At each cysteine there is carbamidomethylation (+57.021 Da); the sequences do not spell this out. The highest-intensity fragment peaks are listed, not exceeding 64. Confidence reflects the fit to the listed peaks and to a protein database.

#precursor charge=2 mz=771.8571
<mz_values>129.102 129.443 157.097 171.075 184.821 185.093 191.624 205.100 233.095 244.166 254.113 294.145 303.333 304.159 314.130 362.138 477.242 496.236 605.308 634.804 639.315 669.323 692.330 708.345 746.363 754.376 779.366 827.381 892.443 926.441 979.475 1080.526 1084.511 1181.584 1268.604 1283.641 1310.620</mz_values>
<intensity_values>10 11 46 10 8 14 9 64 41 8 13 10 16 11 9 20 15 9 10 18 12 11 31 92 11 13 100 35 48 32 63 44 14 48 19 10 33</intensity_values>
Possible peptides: {"TMETTSLSSQTNSR": 0.99}
Calculated monoisotopic mass: 1541.6992 Da
Backbone bonds with an ion: 9 of 13
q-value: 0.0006
Termini: one end was not made by the enzyme
Fragment ions: 205.100 [a2] | 233.095 [b2] | 362.138 [b3] | 477.242 [y4] | 605.308 [y5] | 692.330 [y6] | 779.366 [y7] | 892.443 [y8] | 979.475 [y9] | 1080.526 [y10] | 1181.584 [y11] | 1310.620 [y12]

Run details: Peptides were generated by digestion with trypsin. Fragmentation was done with HCD.